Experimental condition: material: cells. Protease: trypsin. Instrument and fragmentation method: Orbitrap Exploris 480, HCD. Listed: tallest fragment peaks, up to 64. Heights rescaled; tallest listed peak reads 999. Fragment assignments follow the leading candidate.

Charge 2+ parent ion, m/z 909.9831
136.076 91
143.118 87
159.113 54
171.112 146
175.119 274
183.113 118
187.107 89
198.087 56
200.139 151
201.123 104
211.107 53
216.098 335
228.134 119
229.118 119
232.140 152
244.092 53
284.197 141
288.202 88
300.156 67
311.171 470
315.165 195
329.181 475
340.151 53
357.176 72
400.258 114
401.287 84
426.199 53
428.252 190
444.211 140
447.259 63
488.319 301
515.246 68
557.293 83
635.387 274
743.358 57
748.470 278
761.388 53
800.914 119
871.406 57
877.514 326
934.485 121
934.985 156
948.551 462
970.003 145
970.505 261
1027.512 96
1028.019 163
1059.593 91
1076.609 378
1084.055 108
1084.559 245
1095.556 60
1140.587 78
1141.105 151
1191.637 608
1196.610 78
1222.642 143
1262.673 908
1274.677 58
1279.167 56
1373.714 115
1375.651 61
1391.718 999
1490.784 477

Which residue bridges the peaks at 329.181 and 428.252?
A gap of 99.071 fits valine (V), residue mass 99.068.

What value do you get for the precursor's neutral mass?
1817.952 Da, i.e. (m/z − 1.00728) × 2.

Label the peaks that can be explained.
175.119: y1 +R
288.202: y2 +L
401.287: y3 +L
488.319: y4 +S
635.387: y5 +F
748.470: y6 +L
877.514: y7 +E
948.551: y8 +A
1076.609: y9 +Q
1191.637: y10 +D
1262.673: y11 +A
1391.718: y12 +E
1490.784: y13 +V
201.123: b2 +IS
329.181: b3 +Q
428.252: b4 +V
557.293: b5 +E
743.358: b7 +AD
1373.714: y12-18
800.914: y14-18^2
183.113: b2-18
311.171: b3-18
400.258: a4
198.087: int(SQ-18)
200.139: int(QV-28)
211.107: int(VE-18)
216.098: int(SQ)
228.134: int(QV)
229.118: int(VE)
244.092: int(DQ)
300.156: int(VEA)
315.165: int(SQV)
357.176: int(QVE)
444.211: int(SQVE)

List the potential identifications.
ISQVEADQAELFSLLR 99%

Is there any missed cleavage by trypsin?
Count: 0.

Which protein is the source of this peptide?
Transcriptional regulator, LysR family (Pden_3454, A1B7N1), residues 221 to 236.

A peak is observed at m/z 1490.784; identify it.
m/z 1490.784 is due to y13, that is, the last 13 residues (VEADQAELFSLLR), charge 1+.